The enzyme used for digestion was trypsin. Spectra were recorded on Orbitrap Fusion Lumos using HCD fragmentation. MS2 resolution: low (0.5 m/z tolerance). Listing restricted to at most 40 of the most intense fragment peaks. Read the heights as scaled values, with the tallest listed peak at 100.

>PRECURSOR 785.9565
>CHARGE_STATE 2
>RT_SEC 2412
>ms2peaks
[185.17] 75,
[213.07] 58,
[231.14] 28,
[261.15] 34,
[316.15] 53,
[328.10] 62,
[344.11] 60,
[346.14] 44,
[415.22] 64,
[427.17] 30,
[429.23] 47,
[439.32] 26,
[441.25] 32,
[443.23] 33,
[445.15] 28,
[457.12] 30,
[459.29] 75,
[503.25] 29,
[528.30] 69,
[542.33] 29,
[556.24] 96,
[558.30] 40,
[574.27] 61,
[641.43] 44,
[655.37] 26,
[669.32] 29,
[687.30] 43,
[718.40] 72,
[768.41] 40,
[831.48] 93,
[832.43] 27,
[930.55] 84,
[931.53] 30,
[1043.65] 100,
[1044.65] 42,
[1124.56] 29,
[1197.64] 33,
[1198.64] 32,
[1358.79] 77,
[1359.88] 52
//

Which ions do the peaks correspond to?
185.17 (a(2)+) | 213.07 (b(2)+) | 261.15 (y(2)+) | 415.22 (b(4)+) | 503.25 (y(4)+) | 528.30 (b(5)+) | 641.43 (b(6)+) | 718.40 (y(6)+) | 831.48 (y(7)+) | 832.43 (y(7)+ isotope) | 930.55 (y(8)+) | 931.53 (y(8)+ isotope) | 1043.65 (y(9)+) | 1044.65 (y(9)+ isotope) | 1358.79 (y(12)+) | 1359.88 (y(12)+ isotope)

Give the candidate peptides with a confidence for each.
LVSDILVLSQLENK
ID confidence: 0.99

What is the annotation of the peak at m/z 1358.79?
Assignment for m/z 1358.79: y(12)+, i.e. the last 12 residues (SDILVLSQLENK), charge 1+.

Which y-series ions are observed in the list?
y2, y4, y6, y7, y8, y9 and y12.

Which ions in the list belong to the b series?
b2, b4, b5 and b6.

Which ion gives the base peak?
That peak, m/z 1043.65, is y(9)+: the last 9 residues (LVLSQLENK), charge 1+.